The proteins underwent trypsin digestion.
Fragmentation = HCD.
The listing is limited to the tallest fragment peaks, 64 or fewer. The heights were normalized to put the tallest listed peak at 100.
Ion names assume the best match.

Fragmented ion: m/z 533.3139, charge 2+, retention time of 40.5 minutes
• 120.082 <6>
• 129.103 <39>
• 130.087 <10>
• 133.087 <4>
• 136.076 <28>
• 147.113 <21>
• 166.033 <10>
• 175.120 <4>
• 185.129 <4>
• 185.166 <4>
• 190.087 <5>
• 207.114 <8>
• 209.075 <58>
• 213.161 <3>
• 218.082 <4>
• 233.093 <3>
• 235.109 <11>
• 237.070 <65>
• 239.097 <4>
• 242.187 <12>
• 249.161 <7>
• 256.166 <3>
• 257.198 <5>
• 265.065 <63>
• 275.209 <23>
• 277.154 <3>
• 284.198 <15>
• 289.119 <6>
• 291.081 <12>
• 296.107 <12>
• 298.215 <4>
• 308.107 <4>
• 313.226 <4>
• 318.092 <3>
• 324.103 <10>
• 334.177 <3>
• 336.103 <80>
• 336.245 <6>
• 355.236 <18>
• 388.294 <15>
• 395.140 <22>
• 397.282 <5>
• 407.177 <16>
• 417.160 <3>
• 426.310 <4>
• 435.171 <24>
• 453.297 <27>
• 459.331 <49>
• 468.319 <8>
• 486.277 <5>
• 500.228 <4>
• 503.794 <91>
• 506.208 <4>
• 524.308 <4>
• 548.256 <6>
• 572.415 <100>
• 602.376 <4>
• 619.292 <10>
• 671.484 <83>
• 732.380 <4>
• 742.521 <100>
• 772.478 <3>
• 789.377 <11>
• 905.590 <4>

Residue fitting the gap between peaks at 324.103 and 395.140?
A gap of 71.037 fits alanine (A), residue mass 71.037.

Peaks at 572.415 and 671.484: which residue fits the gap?
The step is 99.069; valine (V) has residue mass 99.068 and matches it.

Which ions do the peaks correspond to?
147.113,y1
275.209,y2
388.294,y3
459.331,y4
572.415,y5
671.484,y6
336.245,y6++
742.521,y7
905.590,y8
453.297,y8++
324.103,b2
395.140,b3
129.103,y1-H2O
130.087,y1-NH3
257.198,y2-H2O
296.107,a2
524.308,p-H2O++
185.129,internal-IA
185.166,internal-VI-CO
207.114,internal-YA-CO
213.161,internal-VI
235.109,internal-YA
242.187,internal-LK
284.198,internal-AVI
298.215,internal-IAL
313.226,internal-ALK
334.177,internal-YAV
355.236,internal-AVIA
397.282,internal-VIAL
426.310,internal-IALK
136.076,imm Y

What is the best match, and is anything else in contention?
C(cam)YAVIALKK 99%

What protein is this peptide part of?
Probable methyltransferase-like protein 25 (METTL25, Q8N6Q8), residues 593 to 601.

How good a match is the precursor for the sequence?
The calculated m/z equals 533.3099; accordingly, the error equals +7.5 ppm.

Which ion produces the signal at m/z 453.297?
m/z 453.297, ion y8++, the last 8 residues (YAVIALKK), charge 2+.